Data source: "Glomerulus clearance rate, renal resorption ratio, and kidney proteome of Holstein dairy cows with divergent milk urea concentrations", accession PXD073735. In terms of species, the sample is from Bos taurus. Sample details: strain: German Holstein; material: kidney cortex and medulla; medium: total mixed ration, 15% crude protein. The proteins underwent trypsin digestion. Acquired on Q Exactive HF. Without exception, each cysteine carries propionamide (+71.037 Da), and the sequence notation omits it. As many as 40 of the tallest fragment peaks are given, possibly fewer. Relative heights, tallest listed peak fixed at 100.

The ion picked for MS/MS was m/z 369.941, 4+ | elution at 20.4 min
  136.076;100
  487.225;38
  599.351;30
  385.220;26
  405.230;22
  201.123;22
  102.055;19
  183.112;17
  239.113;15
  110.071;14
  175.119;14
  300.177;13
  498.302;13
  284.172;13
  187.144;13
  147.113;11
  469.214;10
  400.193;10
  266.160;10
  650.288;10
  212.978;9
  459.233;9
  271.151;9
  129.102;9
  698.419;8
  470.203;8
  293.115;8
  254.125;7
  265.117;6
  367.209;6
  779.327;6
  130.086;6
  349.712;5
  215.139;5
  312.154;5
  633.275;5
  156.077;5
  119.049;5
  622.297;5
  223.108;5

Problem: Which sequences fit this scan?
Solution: NRESYEVTLTHK
Confidence: high, 99%
Runners-up: n/a

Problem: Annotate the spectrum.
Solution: immonium E at 102.055, immonium H at 110.071, y1-H2O+ at 129.102, y1-NH3+ at 130.086, immonium Y at 136.076, y1+ at 147.113, internal VT-H2O at 183.112, internal TL-CO at 187.144, internal VT at 201.123, internal TL at 215.139, internal TH at 239.113, b2-NH3+ at 254.125, internal YE-CO at 265.117, y2-H2O+ at 266.160, b2+ at 271.151, y2+ at 284.172, internal YE at 293.115, y5++ at 300.177, y6++ at 349.712, y3-H2O+ at 367.209, y3+ at 385.220, b3+ at 400.193, y7-H2O++ at 405.230, a4+ at 459.233, b4-H2O+ at 469.214, b4-NH3+ at 470.203, b4+ at 487.225, y4+ at 498.302, y5+ at 599.351, a5+ at 622.297, b5+ at 650.288, y6+ at 698.419, b6+ at 779.327

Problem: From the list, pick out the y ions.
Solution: y1, y2, y3, y4, y5 and y6.

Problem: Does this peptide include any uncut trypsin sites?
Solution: Cleavage did not occur after R2; the total is 1.

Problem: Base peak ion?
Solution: The peak at m/z 136.076 is assigned to immonium Y, which represents the immonium ion of tyrosine.